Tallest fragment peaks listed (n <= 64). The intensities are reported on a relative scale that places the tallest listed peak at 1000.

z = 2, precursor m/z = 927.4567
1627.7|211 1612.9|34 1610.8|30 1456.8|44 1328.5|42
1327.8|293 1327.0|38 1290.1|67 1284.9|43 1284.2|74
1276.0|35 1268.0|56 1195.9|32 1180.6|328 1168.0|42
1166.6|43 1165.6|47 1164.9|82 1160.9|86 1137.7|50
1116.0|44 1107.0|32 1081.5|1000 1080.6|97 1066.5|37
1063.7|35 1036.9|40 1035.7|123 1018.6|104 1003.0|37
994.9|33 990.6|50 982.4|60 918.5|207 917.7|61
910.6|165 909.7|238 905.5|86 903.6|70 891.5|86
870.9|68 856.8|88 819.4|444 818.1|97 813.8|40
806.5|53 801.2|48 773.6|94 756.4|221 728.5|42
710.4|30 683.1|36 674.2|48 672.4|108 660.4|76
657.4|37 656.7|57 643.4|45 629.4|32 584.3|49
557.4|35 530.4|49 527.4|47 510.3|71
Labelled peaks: 1081.5 -> y_9, 819.4 -> y_7, 1180.6 -> y_10, 1327.8 -> y_11, 756.4 -> b_7-NH3, 1627.7 -> y_14, 1035.7 -> b_9, 672.4 -> y_6, 1018.6 -> b_9-NH3, 773.6 -> b_7, 510.3 -> b_5-NH3, 1165.6 -> b_10-NH3, 527.4 -> b_5, 1456.8 -> y_12, 1166.6 -> b_10-NH3 isotope, 1036.9 -> b_9 isotope, 657.4 -> b_6-NH3, 557.4 -> y_5, 1612.9 -> b_14, 1610.8 -> y_14-NH3
Peptide candidates:
* IIGNEFVYVFDDEASK[+8.0142], probability 0.99
PTMs: a heavy SILAC label on K16 | Calculated monoisotopic mass: 1852.8974 Da | Backbone bonds with an ion: 9 of 15 | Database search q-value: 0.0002 | Protein's organism: Staphylococcus aureus

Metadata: Derived from Staphylococcus aureus subsp. aureus str. Newman. Sample conditions: strain: Newman; material: cells; medium: chemically defined medium without methionine; treatment: methionine addition after methionine deprivation; dose: 10 mM methionine. Digestion enzyme: trypsin. Fragments were measured at unit resolution, so match them within 0.5 m/z.